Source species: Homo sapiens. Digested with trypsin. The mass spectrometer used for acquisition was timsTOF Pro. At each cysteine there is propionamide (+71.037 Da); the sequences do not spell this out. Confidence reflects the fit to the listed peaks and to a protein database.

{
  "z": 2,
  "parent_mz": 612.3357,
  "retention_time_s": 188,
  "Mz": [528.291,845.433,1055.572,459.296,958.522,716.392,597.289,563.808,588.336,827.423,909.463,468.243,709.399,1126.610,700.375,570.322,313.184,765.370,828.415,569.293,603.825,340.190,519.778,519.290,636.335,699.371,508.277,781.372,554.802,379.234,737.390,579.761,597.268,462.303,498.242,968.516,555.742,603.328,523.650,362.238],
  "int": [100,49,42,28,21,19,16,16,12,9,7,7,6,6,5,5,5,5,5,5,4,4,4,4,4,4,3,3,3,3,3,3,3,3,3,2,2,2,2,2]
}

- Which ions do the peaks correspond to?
  y3 = 362.24 | y4 = 459.30 | y5 = 588.34 | y6 = 716.39 | y7 = 845.43 | y8 = 958.52 | y9 = 1055.57 | y9^2 = 528.29 | y10 = 1126.61 | y10^2 = 563.81 | b4 = 379.23 | b5 = 508.28 | b6 = 636.34 | b7 = 765.37 | y5-H2O = 570.32 | y6-NH3 = 699.37 | y7-H2O = 827.42 | y7-NH3 = 828.42 | y9-H2O^2 = 519.29 | y9-NH3^2 = 519.78 | y10-H2O^2 = 554.80 | precursor-H2O^2 = 603.33 | precursor-NH3^2 = 603.83 | int. PSK = 313.18 | int. PIEQ = 468.24 | int. PIEQE = 597.29

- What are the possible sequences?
  PAPIEQEPSKK
Confidence: secure, 99%

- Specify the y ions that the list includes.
  y3, y4, y5, y6, y7, y8, y9 and y10.

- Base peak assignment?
  At m/z 528.291 the ion is y9^2, which denotes the last 9 residues (PIEQEPSKK), charge 2+.

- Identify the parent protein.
  Serine--tRNA ligase, cytoplasmic (SARS1, P49591), residues 473 to 483.

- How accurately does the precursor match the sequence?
  From the calculated m/z, 612.3352, an error of +0.9 ppm follows.